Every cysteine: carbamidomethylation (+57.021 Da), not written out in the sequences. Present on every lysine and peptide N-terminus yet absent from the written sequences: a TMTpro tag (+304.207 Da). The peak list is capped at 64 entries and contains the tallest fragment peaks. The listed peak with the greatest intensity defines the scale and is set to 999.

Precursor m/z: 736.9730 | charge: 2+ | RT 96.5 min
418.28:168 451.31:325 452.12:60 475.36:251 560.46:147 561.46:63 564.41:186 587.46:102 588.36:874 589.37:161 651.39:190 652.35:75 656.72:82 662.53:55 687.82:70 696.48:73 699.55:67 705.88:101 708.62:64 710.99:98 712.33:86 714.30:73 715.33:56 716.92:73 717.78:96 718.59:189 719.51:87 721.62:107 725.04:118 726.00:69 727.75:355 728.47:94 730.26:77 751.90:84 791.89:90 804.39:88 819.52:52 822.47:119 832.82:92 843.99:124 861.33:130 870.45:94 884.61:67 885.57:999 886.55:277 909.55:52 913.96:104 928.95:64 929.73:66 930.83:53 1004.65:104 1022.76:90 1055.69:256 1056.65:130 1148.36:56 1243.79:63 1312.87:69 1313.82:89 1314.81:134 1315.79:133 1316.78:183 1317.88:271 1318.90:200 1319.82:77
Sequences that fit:
* IGLPHSIK (confidence 0.99)
Molecular formula: C56[13C]14H119N13[15N]4O16 | Calculated monoisotopic mass: 1471.9372 Da | Error: -3.9 ppm | Bonds covered: 6 of 7 | Taxon: Homo sapiens | Precursor neutral mass: 1471.931 Da | Order not fixed by the main ion series: P4-H5
Identified fragments: 418.28 b(1), 451.31 y(1), 452.12 y(1) 13C, 475.36 b(2), 560.46 a(3), 564.41 y(2), 588.36 b(3), 589.37 b(3) 13C, 651.39 y(3), 652.35 y(3) 13C, 727.75 precursor-H2O^2+, 822.47 b(5), 885.57 y(5), 886.55 y(5) 13C, 909.55 b(6), 1004.65 b(7)-H2O, 1022.76 b(7), 1055.69 y(7), 1056.65 y(7) 13C

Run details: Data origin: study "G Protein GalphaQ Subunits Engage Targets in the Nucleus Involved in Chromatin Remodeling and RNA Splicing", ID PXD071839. Source organism: Homo sapiens. Sample details: strain: HEK293A; material: cells; extract: streptavidin pulldown of biotinylated proteins; multiplexed conditions: Galphaq(Q209L)-TurboID, Galphaq(wild type)-TurboID, TurboID-CaaX control. Peptides were generated by digestion with trypsin. Spectra were acquired by CID fragmentation; the instrument was Orbitrap Fusion. MS2 resolution: low (0.5 m/z tolerance).